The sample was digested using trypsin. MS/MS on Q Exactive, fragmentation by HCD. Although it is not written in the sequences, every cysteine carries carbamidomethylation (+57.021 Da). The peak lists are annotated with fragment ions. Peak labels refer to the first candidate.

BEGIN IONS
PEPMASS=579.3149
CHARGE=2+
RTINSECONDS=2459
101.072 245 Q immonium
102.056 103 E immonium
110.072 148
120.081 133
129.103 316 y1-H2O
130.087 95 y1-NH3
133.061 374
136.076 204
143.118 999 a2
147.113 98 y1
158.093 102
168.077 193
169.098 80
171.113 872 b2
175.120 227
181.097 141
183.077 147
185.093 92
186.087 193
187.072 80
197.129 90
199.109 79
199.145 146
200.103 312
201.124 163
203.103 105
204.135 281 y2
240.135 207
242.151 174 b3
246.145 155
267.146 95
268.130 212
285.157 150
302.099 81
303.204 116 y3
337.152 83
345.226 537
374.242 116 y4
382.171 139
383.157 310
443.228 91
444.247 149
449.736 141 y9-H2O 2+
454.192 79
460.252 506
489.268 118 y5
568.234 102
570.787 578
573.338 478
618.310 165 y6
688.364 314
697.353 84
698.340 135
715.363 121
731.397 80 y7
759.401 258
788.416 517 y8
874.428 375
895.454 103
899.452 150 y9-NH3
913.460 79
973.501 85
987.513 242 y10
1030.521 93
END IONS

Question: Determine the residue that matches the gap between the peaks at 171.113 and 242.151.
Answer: It works out to 71.038, which fits alanine (A) (residue mass 71.037).

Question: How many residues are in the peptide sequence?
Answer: 12 residues in total.

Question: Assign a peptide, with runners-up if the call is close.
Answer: {"AVAQGIEDAVGK": 0.99}

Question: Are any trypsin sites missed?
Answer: The peptide contains none.

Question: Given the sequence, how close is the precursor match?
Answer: Theoretical m/z = 579.3117, thus error = +5.6 ppm.